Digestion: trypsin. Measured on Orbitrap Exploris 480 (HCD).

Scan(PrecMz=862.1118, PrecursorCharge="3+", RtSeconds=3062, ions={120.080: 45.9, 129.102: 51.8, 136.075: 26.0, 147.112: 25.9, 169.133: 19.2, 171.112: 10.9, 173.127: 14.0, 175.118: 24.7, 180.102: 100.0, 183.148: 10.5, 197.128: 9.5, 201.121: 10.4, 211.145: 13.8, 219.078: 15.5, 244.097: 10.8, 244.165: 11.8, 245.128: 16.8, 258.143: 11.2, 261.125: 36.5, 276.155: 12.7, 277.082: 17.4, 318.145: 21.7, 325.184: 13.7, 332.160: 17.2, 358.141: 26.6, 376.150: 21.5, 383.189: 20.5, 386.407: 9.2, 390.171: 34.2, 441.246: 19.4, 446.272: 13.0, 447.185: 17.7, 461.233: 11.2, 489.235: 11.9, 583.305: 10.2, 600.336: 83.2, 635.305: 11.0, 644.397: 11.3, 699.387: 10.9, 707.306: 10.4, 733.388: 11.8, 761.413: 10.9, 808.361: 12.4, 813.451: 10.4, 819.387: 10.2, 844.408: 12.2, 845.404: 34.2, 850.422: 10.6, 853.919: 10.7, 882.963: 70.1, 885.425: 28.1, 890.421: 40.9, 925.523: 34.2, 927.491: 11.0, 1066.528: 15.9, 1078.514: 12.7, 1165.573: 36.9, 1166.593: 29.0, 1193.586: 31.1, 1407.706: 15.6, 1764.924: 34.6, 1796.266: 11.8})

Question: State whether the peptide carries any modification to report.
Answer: Yes; oxidation on M2 and oxidation on M5.

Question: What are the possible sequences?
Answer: IM[Oxidation]EVM[Oxidation]AIPFLTIHENNVPINEK [firm]

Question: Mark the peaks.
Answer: y1 (147.112), y2 (276.155), y5 (600.336), y7 (813.451), y8 (927.491), y10 (1193.586), y12 (1407.706), y15 (1764.924), y15^2+ (882.963), b2 (261.125), b3 (390.171), b4 (489.235), b6 (707.306), y1-H2O (129.102), y2-H2O (258.143), y5-NH3 (583.305), b2-CH4SO (197.128), int(VM[Oxidation]A) (318.145), int(PIN) (325.184), int(M[Oxidation]AI) (332.160), int(M[Oxidation]EV-H2O) (358.141), int(M[Oxidation]EV) (376.150), imm. F (120.080)